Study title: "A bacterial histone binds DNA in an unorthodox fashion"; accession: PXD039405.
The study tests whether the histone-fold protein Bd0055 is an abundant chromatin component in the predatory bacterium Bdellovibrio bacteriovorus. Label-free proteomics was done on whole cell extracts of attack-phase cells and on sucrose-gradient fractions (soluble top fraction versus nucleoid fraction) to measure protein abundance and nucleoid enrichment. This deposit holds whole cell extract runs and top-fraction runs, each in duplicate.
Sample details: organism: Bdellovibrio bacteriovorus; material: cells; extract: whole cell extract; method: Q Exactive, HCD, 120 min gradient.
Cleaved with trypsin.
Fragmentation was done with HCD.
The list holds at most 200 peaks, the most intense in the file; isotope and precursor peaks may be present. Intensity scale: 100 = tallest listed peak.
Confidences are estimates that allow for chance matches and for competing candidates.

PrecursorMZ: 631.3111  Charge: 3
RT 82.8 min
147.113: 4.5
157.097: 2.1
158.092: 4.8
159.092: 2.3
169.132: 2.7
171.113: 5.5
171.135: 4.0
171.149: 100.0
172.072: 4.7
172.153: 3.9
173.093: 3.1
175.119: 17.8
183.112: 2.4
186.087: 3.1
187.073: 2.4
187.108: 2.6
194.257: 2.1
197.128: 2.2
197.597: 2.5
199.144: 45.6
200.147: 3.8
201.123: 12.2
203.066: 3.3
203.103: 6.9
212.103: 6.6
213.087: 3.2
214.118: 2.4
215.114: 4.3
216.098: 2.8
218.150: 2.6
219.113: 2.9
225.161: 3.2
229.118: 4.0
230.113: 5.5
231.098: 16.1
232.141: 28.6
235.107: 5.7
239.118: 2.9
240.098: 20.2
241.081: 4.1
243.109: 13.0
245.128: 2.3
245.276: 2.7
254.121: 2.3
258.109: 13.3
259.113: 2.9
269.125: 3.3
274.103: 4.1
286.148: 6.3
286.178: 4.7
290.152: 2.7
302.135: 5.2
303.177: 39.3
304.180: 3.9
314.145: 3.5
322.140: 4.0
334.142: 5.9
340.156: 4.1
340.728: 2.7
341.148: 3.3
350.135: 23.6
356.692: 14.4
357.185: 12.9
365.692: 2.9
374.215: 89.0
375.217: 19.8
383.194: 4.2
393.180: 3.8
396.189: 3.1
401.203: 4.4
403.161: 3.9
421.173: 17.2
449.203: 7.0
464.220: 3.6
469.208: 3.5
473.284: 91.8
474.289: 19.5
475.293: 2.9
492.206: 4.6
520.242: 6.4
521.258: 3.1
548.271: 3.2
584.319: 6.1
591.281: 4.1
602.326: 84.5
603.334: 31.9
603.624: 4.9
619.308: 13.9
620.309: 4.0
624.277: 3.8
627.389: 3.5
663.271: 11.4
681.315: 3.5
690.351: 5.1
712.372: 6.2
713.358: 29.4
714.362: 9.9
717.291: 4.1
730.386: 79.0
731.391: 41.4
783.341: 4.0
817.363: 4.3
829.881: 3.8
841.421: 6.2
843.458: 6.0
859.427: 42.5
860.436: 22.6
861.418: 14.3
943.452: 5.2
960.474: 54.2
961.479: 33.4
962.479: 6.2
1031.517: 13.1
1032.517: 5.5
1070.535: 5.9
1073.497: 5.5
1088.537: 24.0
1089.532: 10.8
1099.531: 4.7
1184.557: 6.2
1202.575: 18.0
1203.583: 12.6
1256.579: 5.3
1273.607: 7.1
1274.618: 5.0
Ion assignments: 175.119 y1 | 232.141 y2 | 303.177 y3 | 374.215 y4 | 473.284 y5 | 602.326 y6 | 730.386 y7 | 365.692 y7++ | 859.427 y8 | 960.474 y9 | 1031.517 y10 | 1088.537 y11 | 1202.575 y12 | 1273.607 y13 | 199.144 b2 | 286.178 b3 | 401.203 b4 | 548.271 b5 | 619.308 b6 | 690.351 b7 | 861.418 b9 | 158.092 y1-NH3 | 215.114 y2-NH3 | 286.148 y3-NH3 | 357.185 y4-NH3 | 584.319 y6-H2O | 712.372 y7-H2O | 713.358 y7-NH3 | 356.692 y7-H2O++ | 841.421 y8-H2O | 943.452 y9-NH3 | 1070.535 y11-H2O | 1184.557 y12-H2O | 1256.579 y13-NH3 | 383.194 b4-H2O | 171.149 a2 | 171.113 int. VA | 172.072 int. NG | 173.093 int. AT | 186.087 int. AN | 187.108 int. VS | 201.123 int. EV-CO | 203.066 int. SD | 203.103 int. TE-CO | 212.103 int. GAT-H2O | 213.087 int. TE-H2O | 219.113 int. FA | 229.118 int. EV | 230.113 int. GAT | 231.098 int. TE | 240.098 int. EQ-H2O | 243.109 int. ANG | 258.109 int. EQ | 290.152 int. FAA | 302.135 int. VSD | 314.145 int. AANG | 334.142 int. DFA | 350.135 int. SDF | 421.173 int. SDFA | 449.203 int. VSDF | 172.153 a2 M+1 | 200.147 b2 M+1 | 259.113 int. EQ M+1 | 304.180 y3 M+1 | 375.217 y4 M+1 | 474.289 y5 M+1 | 475.293 y5 M+2 | 603.334 y6 M+1 | 620.309 b6 M+1 | 714.362 y7-NH3 M+1 | 731.391 y7 M+1 | 860.436 y8 M+1 | 961.479 y9 M+1 | 962.479 y9 M+2 | 1032.517 y10 M+1 | 1089.532 y11 M+1 | 1203.583 y12 M+1 | 1274.618 y13 M+1
Leading candidate: VVSDFAANGATEQEVAAGR
Certainty: secure
Formula: C79H126N24O30 | Theoretical neutral mass: 1890.9072 Da | Precursor mass error: +2.3 ppm | Share of listed intensity explained: 88% | Source protein: Peptidase, M16 family (Bd1078, Q6MNZ4) | Protein positions: 368-386 | Neutral mass: 1890.911 Da | Residues the ladder does not order: none